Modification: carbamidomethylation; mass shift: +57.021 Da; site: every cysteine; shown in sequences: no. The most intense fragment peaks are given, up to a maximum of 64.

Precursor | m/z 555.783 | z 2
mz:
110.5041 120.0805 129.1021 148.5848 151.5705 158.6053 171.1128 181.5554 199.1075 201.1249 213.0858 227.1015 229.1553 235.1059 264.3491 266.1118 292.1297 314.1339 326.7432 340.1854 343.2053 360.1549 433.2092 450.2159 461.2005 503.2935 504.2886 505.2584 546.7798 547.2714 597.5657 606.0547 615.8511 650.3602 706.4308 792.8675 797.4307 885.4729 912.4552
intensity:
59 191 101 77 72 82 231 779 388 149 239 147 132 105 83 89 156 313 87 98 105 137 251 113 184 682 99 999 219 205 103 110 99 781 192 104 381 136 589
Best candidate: TPDFFGSALR
Confidence in the match: almost certain
Calculated monoisotopic mass: 1109.5506 Da
Backbone bonds with an ion: 5 of 9
Protein: Integrin alpha-5 (Itga5, P11688)
Protein's organism: Mus musculus
Precursor neutral mass: 1109.551 Da
Identified fragments:
ion	m/z
imm. F	120.0805
a2	171.1128
b2	199.1075
int. PD	213.0858
int. FGS	292.1297
b3	314.1339
int. PDF	360.1549
a4	433.2092
b4	461.2005
y5	503.2935
y9++	505.2584
precursor-H2O++	546.7798
precursor-NH3++	547.2714
y6	650.3602
y7	797.4307
y8	912.4552

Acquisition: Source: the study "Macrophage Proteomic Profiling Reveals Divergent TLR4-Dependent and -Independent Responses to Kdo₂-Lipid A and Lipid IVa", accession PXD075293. The sample under study is from Mus musculus. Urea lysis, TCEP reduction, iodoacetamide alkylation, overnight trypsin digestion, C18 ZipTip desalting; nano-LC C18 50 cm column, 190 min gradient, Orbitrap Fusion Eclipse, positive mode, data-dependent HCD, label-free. Experimental condition: strain: immortalized bone-marrow-derived macrophages (iBMDM); material: cells; genotype: wild type; treatment: Pam3CSK4 priming then transfected Kdo2-lipid A (double stimulation); time: 6 h priming then 24 h transfection. Proteolysis: trypsin. Fragmentation technique: HCD.